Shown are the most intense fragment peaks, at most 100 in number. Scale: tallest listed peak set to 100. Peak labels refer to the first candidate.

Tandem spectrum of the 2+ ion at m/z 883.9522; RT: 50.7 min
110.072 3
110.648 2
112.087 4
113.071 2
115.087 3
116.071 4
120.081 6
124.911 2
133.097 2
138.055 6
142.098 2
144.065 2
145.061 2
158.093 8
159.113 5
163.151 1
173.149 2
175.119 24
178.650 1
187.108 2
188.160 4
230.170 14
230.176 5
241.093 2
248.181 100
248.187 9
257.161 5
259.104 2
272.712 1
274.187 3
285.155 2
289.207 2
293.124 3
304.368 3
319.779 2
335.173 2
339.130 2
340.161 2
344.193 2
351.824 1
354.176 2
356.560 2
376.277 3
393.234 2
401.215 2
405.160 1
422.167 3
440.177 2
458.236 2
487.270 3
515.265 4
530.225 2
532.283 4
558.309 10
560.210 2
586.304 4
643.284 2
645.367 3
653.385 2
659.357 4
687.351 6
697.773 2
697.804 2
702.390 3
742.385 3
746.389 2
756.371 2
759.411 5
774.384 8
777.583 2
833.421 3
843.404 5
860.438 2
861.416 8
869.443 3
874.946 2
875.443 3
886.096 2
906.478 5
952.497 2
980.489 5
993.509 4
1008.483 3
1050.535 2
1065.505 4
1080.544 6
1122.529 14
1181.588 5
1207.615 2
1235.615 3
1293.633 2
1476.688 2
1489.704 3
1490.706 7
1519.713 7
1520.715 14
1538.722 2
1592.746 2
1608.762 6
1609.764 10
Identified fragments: [(175.119, "y1 +R"), (274.187, "y2 +V"), (532.283, "y6"), (645.367, "y7 +L"), (702.390, "y8 +G"), (759.411, "y9 +G"), (906.478, "y10 +F"), (993.509, "y11 +S"), (1080.544, "y12 +S"), (1181.588, "y13 +T"), (515.265, "b3 +(+229.16)-Q(-17.03)SS"), (586.304, "b4 +A"), (687.351, "b5 +T"), (774.384, "b6 +S"), (861.416, "b7 +S"), (1008.483, "b8 +F"), (1065.505, "b9 +G"), (1122.529, "b10 +G"), (1235.615, "b11 +L"), (158.093, "y1-NH3"), (257.161, "y2-NH3"), (344.193, "y3-NH3"), (401.215, "y4-NH3"), (458.236, "y5-NH3"), (742.385, "y9-NH3"), (756.371, "b6-H2O"), (843.404, "b7-H2O"), (1476.688, "b15-NH3"), (487.270, "a3"), (558.309, "a4"), (659.357, "a5"), (746.389, "a6"), (833.421, "a7"), (980.489, "a8"), (1207.615, "a11"), (874.946, "prec-H2O++"), (259.104, "int GGGS"), (285.155, "int GGLG"), (112.087, "imm. R-NH3"), (120.081, "imm. F"), (230.170, "intact tag"), (875.443, "prec-H2O++ isotope")]
First choice: (+229.16)-Q(-17.03)SSATSSFGGLGGGSVR
Chance of being right: 70%

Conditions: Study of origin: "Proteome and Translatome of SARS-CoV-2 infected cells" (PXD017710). The sample derives from Homo sapiens. Enzyme: trypsin. How were the spectra acquired? On Q Exactive HF, using HCD.